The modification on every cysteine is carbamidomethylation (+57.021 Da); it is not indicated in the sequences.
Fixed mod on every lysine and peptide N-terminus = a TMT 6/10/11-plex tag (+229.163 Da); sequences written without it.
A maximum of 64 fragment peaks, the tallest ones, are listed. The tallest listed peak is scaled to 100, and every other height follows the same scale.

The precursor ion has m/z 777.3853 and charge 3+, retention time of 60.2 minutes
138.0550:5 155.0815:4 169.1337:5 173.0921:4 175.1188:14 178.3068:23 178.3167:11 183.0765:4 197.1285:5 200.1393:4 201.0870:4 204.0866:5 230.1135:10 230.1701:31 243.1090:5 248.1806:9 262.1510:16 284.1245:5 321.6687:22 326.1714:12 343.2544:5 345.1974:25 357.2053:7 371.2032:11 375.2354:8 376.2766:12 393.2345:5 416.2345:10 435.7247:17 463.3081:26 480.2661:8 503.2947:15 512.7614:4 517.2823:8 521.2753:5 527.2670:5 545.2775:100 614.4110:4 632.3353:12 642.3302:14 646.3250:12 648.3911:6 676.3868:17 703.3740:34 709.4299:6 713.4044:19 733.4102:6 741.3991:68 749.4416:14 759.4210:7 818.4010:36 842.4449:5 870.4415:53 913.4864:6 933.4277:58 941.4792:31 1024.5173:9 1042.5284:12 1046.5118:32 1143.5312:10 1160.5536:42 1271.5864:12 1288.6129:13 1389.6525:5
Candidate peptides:
* N(+0.98)AEPVEATQNLDDAEQISR [0.99]
Elemental formula: C93[13C]4H157N26[15N]O39
Intensity explained: 75%
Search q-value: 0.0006
Measured neutral mass: 2329.134 Da
Residues the ladder does not order: none
Peak annotations:
155.0815  internal-AT-H2O
169.1337  internal-PV-CO
173.0921  internal-AT
175.1188  y1
183.0765  internal-AE-H2O
197.1285  internal-PV
201.0870  internal-AE
230.1135  internal-TQ
230.1701  cleaved tag
243.1090  internal-QN
262.1510  y2
326.1714  internal-EPV
345.1974  b1
375.2354  y3
416.2345  b2
503.2947  y4
517.2823  a3
527.2670  b3-H2O
545.2775  b3
632.3353  y5
642.3302  b4
703.3740  y6
713.4044  a5
741.3991  b5
818.4010  y7
842.4449  a6
870.4415  b6
913.4864  a7
933.4277  y8
941.4792  b7
1024.5173  b8-H2O
1042.5284  b8
1046.5118  y9
1143.5312  y10-NH3
1160.5536  y10
1271.5864  y11-NH3
1288.6129  y11
1389.6525  y12

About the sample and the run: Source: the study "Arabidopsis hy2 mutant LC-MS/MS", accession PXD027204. Sampled organism(s): Arabidopsis thaliana. Conditions of this sample: strain: Col-4; material: seedlings; genotype: wild type; medium: half-strength Murashige and Skoog, 1% sucrose, agar; fraction: 5. The enzyme used for digestion was trypsin. Note that the data were acquired on Orbitrap Fusion Lumos with HCD fragmentation.